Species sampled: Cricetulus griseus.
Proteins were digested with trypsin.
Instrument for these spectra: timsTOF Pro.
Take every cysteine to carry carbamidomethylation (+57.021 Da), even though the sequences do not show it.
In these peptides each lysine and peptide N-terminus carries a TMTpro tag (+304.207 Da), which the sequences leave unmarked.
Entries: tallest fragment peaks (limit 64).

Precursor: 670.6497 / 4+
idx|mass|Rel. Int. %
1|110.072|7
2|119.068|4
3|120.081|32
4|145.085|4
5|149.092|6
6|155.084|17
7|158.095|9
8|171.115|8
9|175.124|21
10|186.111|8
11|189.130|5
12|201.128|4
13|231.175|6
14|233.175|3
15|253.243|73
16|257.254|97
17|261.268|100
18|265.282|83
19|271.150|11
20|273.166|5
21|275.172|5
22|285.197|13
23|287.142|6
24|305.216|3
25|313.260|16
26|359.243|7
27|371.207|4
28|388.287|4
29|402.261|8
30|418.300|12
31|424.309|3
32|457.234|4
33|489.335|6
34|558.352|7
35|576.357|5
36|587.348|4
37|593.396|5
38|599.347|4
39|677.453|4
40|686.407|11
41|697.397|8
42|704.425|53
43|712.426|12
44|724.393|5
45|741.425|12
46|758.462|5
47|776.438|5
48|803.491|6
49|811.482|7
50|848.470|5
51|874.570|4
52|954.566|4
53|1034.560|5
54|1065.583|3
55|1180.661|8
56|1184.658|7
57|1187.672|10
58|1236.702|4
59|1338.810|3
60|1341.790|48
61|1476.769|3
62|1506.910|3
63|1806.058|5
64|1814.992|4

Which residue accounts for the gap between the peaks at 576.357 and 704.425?
Difference 128.068, in line with glutamine (Q) (residue mass 128.059).

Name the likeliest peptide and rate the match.
  IASQVAALDLGYKPGIDAIR, probability 0.99

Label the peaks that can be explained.
704.43 b4
418.30 b1
741.43 y7
686.41 b4-H2O
1187.67 b18-H2O^2
158.10 y1-NH3
697.40 y10^2
558.35 b3-H2O
359.24 y3
489.34 b2
803.49 b5
576.36 b3
724.39 y7-NH3
1806.06 y14
457.23 y4-NH3
587.35 y5
1506.91 y11
305.22 tag ion

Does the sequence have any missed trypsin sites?
The peptide contains none.